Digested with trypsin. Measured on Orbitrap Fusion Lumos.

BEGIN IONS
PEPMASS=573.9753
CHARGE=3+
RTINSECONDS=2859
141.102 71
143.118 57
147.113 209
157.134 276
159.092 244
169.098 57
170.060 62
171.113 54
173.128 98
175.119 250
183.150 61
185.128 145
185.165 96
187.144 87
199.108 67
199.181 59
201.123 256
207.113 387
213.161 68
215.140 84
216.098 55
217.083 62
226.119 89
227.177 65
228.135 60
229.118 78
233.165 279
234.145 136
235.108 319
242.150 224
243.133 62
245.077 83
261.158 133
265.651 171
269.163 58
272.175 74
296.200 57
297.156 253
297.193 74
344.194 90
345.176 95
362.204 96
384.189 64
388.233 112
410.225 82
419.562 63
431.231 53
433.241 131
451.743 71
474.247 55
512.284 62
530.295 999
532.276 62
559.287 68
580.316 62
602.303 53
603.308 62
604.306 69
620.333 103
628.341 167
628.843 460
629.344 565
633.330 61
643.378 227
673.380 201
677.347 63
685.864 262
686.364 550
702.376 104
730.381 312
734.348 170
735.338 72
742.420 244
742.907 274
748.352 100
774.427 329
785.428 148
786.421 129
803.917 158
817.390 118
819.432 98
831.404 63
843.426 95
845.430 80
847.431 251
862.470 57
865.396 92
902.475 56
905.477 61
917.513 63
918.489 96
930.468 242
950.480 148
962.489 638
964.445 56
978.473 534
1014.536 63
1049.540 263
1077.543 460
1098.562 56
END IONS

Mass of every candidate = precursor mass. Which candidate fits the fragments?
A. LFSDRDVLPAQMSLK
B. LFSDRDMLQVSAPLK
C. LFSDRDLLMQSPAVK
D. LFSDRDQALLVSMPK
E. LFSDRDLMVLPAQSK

Candidate E.

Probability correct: 99%
Matched peaks: 530.295: y5+; 978.473: b8+; 1077.543: b9+; 730.381: y13++; 233.165: a2+; 1049.540: a9+; 297.156: internal PAQ; 847.431: b7+; 643.378: y6+; 147.113: y1+; 265.651: y5++; 734.348: b6+; 803.917: y14++; 950.480: a8+; 234.145: y2+; 261.158: b2+; 433.241: y4+; 819.432: a7+; 362.204: y3+; 345.176: y3-NH3+; 344.194: y3-H2O+; 384.189: internal PAQS; 512.284: y5-H2O+